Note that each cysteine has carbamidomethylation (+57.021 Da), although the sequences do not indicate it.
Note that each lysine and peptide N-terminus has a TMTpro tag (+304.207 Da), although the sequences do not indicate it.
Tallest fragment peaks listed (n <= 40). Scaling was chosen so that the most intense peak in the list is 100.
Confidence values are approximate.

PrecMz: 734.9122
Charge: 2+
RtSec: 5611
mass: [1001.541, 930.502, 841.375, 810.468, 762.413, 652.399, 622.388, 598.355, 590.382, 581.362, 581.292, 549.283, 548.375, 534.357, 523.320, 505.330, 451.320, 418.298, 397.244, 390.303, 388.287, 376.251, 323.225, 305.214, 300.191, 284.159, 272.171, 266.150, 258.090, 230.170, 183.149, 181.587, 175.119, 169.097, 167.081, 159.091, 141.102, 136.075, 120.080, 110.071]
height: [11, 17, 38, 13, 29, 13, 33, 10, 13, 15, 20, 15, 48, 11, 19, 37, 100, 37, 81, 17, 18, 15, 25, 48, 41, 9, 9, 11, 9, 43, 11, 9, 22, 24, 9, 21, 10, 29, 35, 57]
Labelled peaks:
300.191 → y3 +PAL
397.244 → y4 +P
418.298 → b1 +L
505.330 → b2 +S
762.413 → b4 +PC
930.502 → b6 +PA
1001.541 → b7 +A
390.303 → a1
266.150 → APP internal
305.214 → whole tag
Candidates: {"LSPCPAAAPPAL": "confident, 99%"}
Mods: only the fixed ones | Molecular formula: C60[13C]7H110N14[15N]2O18S

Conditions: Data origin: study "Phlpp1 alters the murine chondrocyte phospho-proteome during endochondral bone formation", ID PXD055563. The specimen is from Mus musculus. Conditions of this sample: material: chondrocytes; extract: total protein (unenriched); fraction: 06. Protein digestion was performed with trypsin. Recorded on Orbitrap Fusion Lumos.